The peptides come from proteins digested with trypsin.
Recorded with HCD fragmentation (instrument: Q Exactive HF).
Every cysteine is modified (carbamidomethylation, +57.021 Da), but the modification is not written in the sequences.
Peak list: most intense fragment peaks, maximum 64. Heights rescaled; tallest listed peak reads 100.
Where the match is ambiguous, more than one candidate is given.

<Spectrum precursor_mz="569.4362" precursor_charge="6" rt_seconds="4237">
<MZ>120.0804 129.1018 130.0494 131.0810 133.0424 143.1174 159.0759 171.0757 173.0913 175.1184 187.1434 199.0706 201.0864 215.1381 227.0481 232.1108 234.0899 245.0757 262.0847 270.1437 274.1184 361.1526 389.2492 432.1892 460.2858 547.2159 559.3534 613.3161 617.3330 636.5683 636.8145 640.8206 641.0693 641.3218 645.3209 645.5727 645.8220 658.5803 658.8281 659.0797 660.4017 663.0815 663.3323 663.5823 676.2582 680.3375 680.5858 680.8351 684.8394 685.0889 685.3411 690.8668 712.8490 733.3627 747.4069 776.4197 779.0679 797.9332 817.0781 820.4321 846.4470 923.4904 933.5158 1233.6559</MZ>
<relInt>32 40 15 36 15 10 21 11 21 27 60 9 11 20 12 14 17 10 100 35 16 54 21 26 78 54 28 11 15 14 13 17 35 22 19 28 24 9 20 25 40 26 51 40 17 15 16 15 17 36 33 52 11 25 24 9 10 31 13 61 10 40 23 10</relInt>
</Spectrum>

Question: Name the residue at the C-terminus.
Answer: Arginine, symbol R.

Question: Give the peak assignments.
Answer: y1 +R = 175.1184 | y3 +TL = 389.2492 | y4 +A = 460.2858 | y5 +V = 559.3534 | y6 +T = 660.4017 | y7 +C = 820.4321 | y8 +L = 933.5158 | y11 +GDK = 1233.6559 | y11^2 = 617.3330 | y12^2 +F = 690.8668 | y13^2 +L = 747.4069 | y14^2 +T = 797.9332 | y20^3 = 779.0679 | y21^3 +N = 817.0781 | b2 +TC = 262.0847 | b3 +V = 361.1526 | b4 +A = 432.1892 | b5 +D = 547.2159 | b6 +E = 676.2582 | a2 = 234.0899 | internal-SA-28 = 131.0810 | internal-SA = 159.0759 | internal-AT = 173.0913 | internal-TL-28 = 187.1434 | internal-AE = 201.0864 | internal-TL = 215.1381 | internal-DE = 245.0757 | internal-LC = 274.1184 | Imm-F = 120.0804 | Imm-C(cam) = 133.0424

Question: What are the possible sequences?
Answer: TCVADESAENCDKSLHTLFGDKLCTVATLR, 99%